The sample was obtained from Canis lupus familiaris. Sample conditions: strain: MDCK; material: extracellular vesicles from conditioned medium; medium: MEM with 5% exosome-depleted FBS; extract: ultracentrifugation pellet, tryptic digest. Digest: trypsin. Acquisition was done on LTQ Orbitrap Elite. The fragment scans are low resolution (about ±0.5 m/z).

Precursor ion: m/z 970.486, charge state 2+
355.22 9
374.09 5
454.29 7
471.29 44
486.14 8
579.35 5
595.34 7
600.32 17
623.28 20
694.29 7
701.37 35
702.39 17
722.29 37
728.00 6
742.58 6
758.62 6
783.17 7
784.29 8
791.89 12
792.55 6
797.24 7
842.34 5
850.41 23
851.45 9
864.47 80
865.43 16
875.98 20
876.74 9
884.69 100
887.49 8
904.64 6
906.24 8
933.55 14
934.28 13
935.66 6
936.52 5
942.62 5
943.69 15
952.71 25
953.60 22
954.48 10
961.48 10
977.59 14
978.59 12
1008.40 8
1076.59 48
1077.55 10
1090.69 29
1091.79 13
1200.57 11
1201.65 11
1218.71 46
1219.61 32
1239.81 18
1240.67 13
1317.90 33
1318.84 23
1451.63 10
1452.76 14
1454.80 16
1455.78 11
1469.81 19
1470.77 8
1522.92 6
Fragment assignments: 471.29 is y5, 600.32 is y6 +E, 701.37 is y7 +T, 864.47 is y8 +Y, 977.59 is y9 +L, 1090.69 is y10 +L, 1218.71 is y11 +Q, 1317.90 is y12 +V, 1454.80 is y13 +H, 728.00 is y13²⁺, 791.89 is y14²⁺ +Q, 884.69 is y16²⁺ +GQ, 486.14 is b4, 623.28 is b5 +H, 722.29 is b6 +V, 850.41 is b7 +Q, 1076.59 is b9 +LL, 1469.81 is b12 +YTE, 454.29 is y5-NH3, 1201.65 is y11-NH3, 1451.63 is b12-H2O, 1452.76 is b12-NH3, 595.34 is a5, 694.29 is a6, 961.48 is precursor-H2O²⁺, 702.39 is y7 M+1, 851.45 is b7 M+1, 865.43 is y8 M+1, 1077.55 is b9 M+1, 1091.79 is y10 M+1, 1219.61 is y11 M+1, 1318.84 is y12 M+1, 1455.78 is y13 M+1, 1470.77 is b12 M+1
Leading candidate: (cam)-DGQQHVQLLYTEPGAAR, 60% / D(cam)GQQHVQLLYTEPGAAR, 15%